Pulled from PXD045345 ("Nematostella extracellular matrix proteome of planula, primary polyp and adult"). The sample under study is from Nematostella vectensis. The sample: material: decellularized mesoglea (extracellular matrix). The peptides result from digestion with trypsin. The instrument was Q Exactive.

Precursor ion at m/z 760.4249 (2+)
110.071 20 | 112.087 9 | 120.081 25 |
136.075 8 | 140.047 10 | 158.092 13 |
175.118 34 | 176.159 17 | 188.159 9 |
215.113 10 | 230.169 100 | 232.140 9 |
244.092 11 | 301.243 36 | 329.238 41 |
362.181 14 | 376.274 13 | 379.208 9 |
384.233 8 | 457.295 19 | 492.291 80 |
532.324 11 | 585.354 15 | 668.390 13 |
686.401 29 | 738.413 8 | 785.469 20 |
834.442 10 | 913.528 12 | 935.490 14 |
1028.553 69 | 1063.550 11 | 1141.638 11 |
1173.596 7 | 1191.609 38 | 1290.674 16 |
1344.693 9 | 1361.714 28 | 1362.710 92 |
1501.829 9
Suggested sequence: [TMT6plex]-VQQTVQDIFGR
Estimated probability: 99%
Formula: C64[13C]4H111N18[15N]O20
Backbone bonds with an ion: 10 of 10
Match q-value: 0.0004
Stretches of unproven order: none
Fragment assignments: immonium R-NH3 112.087; immonium F 120.081; y1-NH3 158.092; y1 175.118; y2-NH3 215.113; intact tag 230.169; y2 232.140; internal-QD 244.092; a1 301.243; b1 329.238; y3-NH3 362.181; y3 379.208; b2 457.295; y4 492.291; b3 585.354; b4-H2O 668.390; b4 686.401; b5 785.469; y7 834.442; b6 913.528; y8 935.490; b7 1028.553; y9 1063.550; b8 1141.638; y10-H2O 1173.596; y10 1191.609